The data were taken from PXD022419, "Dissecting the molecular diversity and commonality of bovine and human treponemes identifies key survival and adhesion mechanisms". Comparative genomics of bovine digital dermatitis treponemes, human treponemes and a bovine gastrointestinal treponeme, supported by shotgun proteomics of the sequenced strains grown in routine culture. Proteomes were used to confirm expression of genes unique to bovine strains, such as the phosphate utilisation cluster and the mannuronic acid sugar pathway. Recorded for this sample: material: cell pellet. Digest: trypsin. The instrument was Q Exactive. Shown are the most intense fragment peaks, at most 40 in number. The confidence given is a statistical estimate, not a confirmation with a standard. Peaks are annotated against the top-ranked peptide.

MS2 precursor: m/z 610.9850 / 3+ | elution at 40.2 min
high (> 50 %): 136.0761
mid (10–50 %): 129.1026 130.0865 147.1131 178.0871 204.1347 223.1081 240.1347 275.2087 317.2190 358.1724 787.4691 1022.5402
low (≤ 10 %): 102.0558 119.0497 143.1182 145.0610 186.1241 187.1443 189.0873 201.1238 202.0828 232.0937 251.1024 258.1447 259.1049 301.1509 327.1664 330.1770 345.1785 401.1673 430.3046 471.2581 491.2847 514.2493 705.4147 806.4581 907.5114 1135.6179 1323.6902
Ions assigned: 136.0761 [immonium Y], 129.1026 [y1-H2O+], 223.1081 [a2+], 1022.5402 [y9+], 240.1347 [int GSL-H2O], 275.2087 [y2+], 147.1131 [y1+], 130.0865 [y1-NH3+], 491.2847 [y4+], 201.1238 [int SL], 1135.6179 [y10+], 705.4147 [y6+], 251.1024 [b2+], 232.0937 [int SGS], 327.1664 [int TDK-H2O], 907.5114 [y8+], 806.4581 [y7+], 345.1785 [int TDK], 145.0610 [int SG], 258.1447 [int GSL], 1323.6902 [y12+], 189.0873 [int ST]
Sequence: YSGSLSTIDTTTITDKK, 99%
Modifications: none
Elemental formula: C78H131N19O31
Monoisotopic mass: 1829.9258 Da
Intensity explained: 65%
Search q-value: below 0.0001
Order taken from the database: Y1-S2, G3-L5, S6-T7, T12-I13, T14-D15